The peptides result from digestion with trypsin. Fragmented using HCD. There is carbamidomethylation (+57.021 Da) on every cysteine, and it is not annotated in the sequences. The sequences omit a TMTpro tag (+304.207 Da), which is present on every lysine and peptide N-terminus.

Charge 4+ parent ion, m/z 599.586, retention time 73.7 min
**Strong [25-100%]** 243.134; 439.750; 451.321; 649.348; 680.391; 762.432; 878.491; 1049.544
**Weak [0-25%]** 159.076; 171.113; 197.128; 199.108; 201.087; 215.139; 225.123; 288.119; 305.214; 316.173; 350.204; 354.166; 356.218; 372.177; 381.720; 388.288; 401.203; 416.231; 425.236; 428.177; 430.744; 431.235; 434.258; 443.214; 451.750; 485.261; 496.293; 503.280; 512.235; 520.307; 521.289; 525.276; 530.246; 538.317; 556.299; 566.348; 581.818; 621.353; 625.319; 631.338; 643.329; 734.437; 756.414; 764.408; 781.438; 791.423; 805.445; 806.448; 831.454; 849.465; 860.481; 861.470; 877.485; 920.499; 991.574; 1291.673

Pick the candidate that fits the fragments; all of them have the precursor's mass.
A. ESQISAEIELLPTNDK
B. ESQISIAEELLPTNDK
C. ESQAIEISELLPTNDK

Option A, ESQISAEIELLPTNDK. Match counts for b and y ions: 16 for A, 14 for B and 12 for C.

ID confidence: 99%
Identified fragments: b3 (649.348) | y5 (878.491) | y5²⁺ (439.750) | b4 (762.432) | y3 (680.391) | b7 (1049.544) | y1 (451.321) | int EI (243.134) | y2 (566.348) | y5-H2O (860.481) | y4 (781.438) | b1 (434.258) | b5 (849.465) | int SAE (288.119) | y5-NH3 (861.470) | int IEL (356.218) | b2 (521.289) | b6 (920.499) | int AE (201.087) | int PT-CO (171.113) | int EI-CO (215.139) | b5-H2O (831.454) | y5-H2O²⁺ (430.744) | y5-NH3²⁺ (431.235) | b3-H2O (631.338) | int SA (159.076) | int PT (199.108) | b2-H2O (503.280) | a3 (621.353) | y6 (991.574) | int PTND (428.177) | int EIE (372.177) | int EIEL (485.261) | int EI-H2O (225.123) | intact tag (305.214) | y6²⁺ (496.293) | int ISAE (401.203) | int EIE-H2O (354.166) | b9 (1291.673) | int AEIE (443.214) | y4-NH3 (764.408) | a4 (734.437)